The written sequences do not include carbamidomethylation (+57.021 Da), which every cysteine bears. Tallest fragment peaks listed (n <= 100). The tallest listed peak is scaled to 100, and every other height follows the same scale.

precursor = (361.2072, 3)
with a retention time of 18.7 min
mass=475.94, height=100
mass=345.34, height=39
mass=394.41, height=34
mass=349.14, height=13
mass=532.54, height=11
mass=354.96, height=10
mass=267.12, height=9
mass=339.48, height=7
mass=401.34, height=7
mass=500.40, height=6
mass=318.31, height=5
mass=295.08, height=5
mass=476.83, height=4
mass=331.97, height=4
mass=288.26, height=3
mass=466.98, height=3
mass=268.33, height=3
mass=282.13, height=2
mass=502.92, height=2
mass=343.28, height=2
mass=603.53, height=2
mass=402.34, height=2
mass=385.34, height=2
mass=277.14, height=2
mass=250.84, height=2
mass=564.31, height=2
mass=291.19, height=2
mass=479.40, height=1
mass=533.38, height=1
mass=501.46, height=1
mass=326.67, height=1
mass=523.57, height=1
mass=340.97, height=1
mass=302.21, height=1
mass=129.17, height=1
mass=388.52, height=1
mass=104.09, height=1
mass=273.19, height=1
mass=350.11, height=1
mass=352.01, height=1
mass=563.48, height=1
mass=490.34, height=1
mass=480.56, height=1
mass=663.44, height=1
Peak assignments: 475.94 = y9 2+, 394.41 = y8 2+, 349.14 = b3-NH3, 267.12 = a2, 295.08 = b2, 466.98 = y9-H2O 2+, 350.11 = b3-NH3 iso1
Putative peptide: MYAIIKTGGK, 90%
Modified residues: none; Protein's organism: Bacillus subtilis; Precursor neutral mass: 1080.600 Da; Residues whose order the peaks leave open: A3-K10

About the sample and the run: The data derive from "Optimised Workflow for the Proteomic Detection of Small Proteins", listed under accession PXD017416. Sample origin: Bacillus subtilis subsp. subtilis str. 168. Sample details: strain: 168 trp+; material: cells (intracellular proteins); extract: Arg-C digest; method: LTQ Orbitrap Elite, CID. How were the ions fragmented? By CID. The fragment scans are low resolution (about ±0.5 m/z).